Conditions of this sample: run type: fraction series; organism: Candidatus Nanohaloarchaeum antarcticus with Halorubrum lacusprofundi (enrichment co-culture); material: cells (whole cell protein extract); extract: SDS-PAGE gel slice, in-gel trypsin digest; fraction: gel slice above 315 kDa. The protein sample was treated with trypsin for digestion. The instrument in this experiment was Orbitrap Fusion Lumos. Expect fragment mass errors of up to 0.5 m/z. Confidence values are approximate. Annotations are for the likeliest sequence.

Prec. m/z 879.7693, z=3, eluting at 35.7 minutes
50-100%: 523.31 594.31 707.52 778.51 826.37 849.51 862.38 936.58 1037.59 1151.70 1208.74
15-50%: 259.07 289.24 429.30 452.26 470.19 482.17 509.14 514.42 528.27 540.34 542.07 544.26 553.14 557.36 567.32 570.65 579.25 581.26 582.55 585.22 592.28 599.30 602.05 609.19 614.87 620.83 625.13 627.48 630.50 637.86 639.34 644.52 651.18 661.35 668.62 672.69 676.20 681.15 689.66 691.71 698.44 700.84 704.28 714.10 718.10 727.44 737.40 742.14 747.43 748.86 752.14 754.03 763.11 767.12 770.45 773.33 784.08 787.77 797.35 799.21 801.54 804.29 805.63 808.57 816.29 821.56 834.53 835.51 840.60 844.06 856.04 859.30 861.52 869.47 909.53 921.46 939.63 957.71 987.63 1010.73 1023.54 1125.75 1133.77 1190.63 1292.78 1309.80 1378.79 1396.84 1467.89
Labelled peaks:
  289.24 y3
  429.30 b4
  452.26 y4
  523.31 y5
  594.31 y6
  599.30 b6
  698.44 b7
  707.52 y7
  778.51 y8
  826.37 b9
  849.51 y9
  936.58 y10
  939.63 b10
  1010.73 b11
  1037.59 y11
  1151.70 y12
  1190.63 y13-H2O
  1208.74 y13
  1309.80 y14
  1396.84 y15
  1467.89 y16
Putative peptide: VAEELGVGALAC[Carbamidomethyl]ASTGNTSAALAAYGGR (confident, 99%)
Mods: carbamidomethylation on C12
Elemental formula: C110H181N33O40S
Calculated monoisotopic mass: 2636.2864 Da
Backbone bonds with an ion: 20 of 27
Observed mass: 2636.286 Da
Order taken from the database: V1-E4, L5-G6, G8-A9, G26-R28